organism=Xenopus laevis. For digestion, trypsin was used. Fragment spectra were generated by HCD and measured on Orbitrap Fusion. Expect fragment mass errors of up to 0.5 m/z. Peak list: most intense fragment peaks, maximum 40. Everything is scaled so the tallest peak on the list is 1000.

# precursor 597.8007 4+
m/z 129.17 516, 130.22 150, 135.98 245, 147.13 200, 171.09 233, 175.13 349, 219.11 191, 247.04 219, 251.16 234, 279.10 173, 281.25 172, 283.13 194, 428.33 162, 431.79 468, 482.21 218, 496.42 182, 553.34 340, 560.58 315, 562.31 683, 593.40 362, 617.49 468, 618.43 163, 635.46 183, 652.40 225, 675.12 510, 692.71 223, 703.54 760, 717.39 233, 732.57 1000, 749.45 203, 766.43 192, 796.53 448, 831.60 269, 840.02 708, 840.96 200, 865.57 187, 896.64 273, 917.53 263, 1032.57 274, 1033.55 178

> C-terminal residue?
R = arginine.

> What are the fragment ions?
- 175.13: y1 +R
- 593.40: y5
- 749.45: y6 +R
- 431.79: y7++ +L
- 496.42: y8++ +E
- 617.49: y10++ +LE
- 675.12: y11++ +D
- 732.57: y12++ +D
- 796.53: y13++ +K
- 840.02: y14++ +S
- 560.58: y14+++
- 896.64: y15++ +I
- 703.54: y18+++ +STQ
- 281.25: b2 +[Acetyl]-TH

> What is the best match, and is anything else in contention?
[Acetyl]-THSTQISKDDLEELREAFAR
Estimated probability: 0.99
Next best: none close